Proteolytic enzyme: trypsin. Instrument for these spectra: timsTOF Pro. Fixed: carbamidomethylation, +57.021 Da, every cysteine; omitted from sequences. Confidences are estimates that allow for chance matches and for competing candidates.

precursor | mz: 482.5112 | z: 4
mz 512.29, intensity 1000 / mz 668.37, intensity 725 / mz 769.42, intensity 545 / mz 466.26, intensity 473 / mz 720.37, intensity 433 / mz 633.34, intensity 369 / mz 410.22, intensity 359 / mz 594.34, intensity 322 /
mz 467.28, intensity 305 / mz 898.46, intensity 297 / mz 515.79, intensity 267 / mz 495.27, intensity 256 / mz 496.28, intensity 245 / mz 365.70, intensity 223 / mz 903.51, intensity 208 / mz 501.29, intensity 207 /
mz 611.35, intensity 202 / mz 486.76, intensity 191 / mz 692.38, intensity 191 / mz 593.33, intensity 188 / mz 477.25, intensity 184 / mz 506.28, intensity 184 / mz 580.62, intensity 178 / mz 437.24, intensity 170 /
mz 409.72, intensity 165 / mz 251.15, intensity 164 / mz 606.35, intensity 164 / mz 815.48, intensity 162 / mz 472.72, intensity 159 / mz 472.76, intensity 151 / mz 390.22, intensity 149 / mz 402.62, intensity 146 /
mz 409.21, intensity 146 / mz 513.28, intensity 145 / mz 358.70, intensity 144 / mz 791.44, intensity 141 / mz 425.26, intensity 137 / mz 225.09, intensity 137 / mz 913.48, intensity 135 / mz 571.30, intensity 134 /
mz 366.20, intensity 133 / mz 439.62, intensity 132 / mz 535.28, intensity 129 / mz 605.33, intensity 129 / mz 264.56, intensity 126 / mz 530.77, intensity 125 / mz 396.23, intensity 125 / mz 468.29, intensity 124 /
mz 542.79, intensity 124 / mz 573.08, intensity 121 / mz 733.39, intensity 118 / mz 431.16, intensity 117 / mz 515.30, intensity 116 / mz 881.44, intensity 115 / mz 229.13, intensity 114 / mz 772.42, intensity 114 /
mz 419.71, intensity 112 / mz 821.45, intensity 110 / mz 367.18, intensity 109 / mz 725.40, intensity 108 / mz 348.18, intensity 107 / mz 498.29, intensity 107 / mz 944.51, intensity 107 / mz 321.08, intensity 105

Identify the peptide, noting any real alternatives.
VSHLRPEPLETGVSHLR
Match probability: 0.99

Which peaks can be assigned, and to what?
425.26: y3, 512.29: y4, 611.35: y5, 668.37: y6, 769.42: y7, 898.46: y8, 506.28: y9++, 437.24: b4, 410.22: b7++, 515.30: b9++, 495.27: y4-NH3, 594.34: y5-NH3, 881.44: y8-NH3, 571.30: b10-NH3++, 496.28: int LRPE

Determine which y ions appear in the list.
y3, y4, y5, y6, y7, y8 and y9.

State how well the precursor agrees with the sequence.
The m/z should be 482.5182 in theory, so the error is -14.4 ppm.

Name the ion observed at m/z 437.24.
m/z 437.24 corresponds to b4, i.e. the first 4 residues (VSHL), charge 1+.